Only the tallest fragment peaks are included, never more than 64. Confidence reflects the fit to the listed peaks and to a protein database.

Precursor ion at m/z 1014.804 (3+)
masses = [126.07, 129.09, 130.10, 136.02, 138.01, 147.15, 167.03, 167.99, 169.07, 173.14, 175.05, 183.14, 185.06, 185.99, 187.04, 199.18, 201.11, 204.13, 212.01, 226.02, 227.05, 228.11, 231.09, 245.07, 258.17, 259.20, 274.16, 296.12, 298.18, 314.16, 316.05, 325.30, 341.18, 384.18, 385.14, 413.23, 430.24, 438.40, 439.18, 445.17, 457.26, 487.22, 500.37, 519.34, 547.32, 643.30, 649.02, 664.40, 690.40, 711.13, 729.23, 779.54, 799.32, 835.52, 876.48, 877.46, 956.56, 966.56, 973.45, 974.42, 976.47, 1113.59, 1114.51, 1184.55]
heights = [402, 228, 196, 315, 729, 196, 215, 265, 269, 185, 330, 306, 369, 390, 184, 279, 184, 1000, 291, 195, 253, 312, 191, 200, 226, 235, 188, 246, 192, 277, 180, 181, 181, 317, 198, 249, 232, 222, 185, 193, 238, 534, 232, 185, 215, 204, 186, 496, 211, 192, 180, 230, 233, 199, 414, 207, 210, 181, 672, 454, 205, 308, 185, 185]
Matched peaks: no assignments
ID: none found
Precursor neutral mass: 3041.390 Da

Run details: Organism of origin: Mus musculus. Instrument: Orbitrap Fusion Lumos. Fragment masses are of low resolution, good to about 0.5 m/z.